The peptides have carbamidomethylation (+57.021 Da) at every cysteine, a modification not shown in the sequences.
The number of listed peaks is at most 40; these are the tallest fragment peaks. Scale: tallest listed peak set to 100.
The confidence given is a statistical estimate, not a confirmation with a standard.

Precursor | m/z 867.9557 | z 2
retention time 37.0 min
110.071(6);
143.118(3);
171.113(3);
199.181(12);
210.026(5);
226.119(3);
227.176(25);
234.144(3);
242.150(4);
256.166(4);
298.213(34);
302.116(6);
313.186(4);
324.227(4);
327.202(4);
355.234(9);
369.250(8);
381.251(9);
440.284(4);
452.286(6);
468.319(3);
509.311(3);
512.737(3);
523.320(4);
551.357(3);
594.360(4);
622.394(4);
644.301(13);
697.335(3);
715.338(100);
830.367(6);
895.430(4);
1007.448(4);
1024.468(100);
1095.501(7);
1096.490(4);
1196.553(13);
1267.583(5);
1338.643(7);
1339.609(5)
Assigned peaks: 143.12 is int(AV-28), 171.11 is int(AV), 199.18 is a2, 227.18 is b2, 242.15 is int(AVA), 298.21 is b3, 313.19 is int(AVAA), 355.23 is int(LAVA), 468.32 is b5, 512.74 is y9(2+), 622.39 is b7-18, 644.30 is y5, 697.34 is y6-18, 715.34 is y6, 830.37 is y7, 1007.45 is y9-17, 1024.47 is y9, 1095.50 is y10, 1196.55 is y11, 1267.58 is y12, 1338.64 is y13
Leading candidate: LLAVAATAPPDAPNREE, probability 0.99
Backbone bonds with an ion: 10 of 16
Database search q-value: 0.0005
Protein match: Vinculin (Vcl, Q64727)
Residues: 608-624
Protein's organism: Mus musculus
Specificity: one end was not made by the enzyme
Order not fixed by the main ion series: P13-E17

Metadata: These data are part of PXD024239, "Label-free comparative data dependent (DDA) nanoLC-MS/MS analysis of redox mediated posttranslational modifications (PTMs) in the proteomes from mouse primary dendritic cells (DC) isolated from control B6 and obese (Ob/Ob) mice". Sample source (organism): Mus musculus. Digested with trypsin. MS/MS acquired on Q Exactive HF.